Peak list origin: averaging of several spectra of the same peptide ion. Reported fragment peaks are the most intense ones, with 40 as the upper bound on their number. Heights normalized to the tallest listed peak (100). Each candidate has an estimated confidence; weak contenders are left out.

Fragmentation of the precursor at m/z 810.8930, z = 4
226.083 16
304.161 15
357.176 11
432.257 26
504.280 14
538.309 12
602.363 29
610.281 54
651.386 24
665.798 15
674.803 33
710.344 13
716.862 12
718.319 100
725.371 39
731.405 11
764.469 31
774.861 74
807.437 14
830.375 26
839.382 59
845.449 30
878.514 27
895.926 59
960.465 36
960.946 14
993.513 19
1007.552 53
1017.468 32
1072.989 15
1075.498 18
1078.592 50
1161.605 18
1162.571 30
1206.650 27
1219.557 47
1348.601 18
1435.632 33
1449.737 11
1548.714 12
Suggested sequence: SLSLHLLNEAQN[Deamidated]ELELSEGSDDNEGIKER
Estimated probability: 0.99
Also possible: nothing close
Mods: deamidation on N12; Molecular formula: C134H218N38O55; Monoisotopic mass: 3239.5430 Da; Species: Escherichia coli; Residues whose order the peaks leave open: S1-L6, N12-E13, G19-S20, G25-I26, E28-R29
Assignments:
226.083 16 unassigned
304.161 15 y2
357.176 11 internal LNE
432.257 26 y3
504.280 14 b9++
538.309 12 unassigned
602.363 29 y5
610.281 54 y11++
651.386 24 b6
665.798 15 y12-H2O++
674.803 33 y12++
710.344 13 unassigned
716.862 12 b13-H2O++
718.319 100 y13++
725.371 39 unassigned
731.405 11 y6
764.469 31 b7
774.861 74 y14++
807.437 14 unassigned
830.375 26 y15-H2O++
839.382 59 y15++
845.449 30 y7
878.514 27 b8
895.926 59 y16++
960.465 36 unassigned
960.946 14 unassigned
993.513 19 unassigned
1007.552 53 b9
1017.468 32 unassigned
1072.989 15 y19-H2O++
1075.498 18 y9
1078.592 50 b10
1161.605 18 unassigned
1162.571 30 unassigned
1206.650 27 b11
1219.557 47 y11
1348.601 18 y12
1435.632 33 y13
1449.737 11 unassigned
1548.714 12 y14

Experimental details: The sample was obtained from Escherichia coli. Fragmentation used: HCD.